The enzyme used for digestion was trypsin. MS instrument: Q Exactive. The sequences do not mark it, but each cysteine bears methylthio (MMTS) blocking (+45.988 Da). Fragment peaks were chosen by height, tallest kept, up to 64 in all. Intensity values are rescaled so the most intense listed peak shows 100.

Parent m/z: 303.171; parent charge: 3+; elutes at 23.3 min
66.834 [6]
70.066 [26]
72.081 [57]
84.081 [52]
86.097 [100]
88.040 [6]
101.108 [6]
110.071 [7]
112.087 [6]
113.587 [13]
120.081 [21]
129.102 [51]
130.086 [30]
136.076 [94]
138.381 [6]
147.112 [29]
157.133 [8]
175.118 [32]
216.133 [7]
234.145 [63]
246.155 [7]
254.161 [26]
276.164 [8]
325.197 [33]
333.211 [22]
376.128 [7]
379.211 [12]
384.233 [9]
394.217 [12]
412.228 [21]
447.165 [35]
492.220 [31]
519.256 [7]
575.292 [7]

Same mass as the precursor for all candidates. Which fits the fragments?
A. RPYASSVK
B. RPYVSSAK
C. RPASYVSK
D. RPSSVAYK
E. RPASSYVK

C (RPASYVSK).

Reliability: 0.99
Ion assignments:
P immonium 70.066
V immonium 72.081
K-NH3 immonium 84.081
K immonium 101.108
R-NH3 immonium 112.087
y1-H2O 129.102
y1-NH3 130.086
Y immonium 136.076
y1 147.112
y2-H2O 216.133
y2 234.145
b2 254.161
b3 325.197
y3 333.211
a4 384.233
b4-H2O 394.217
b4 412.228
b5 575.292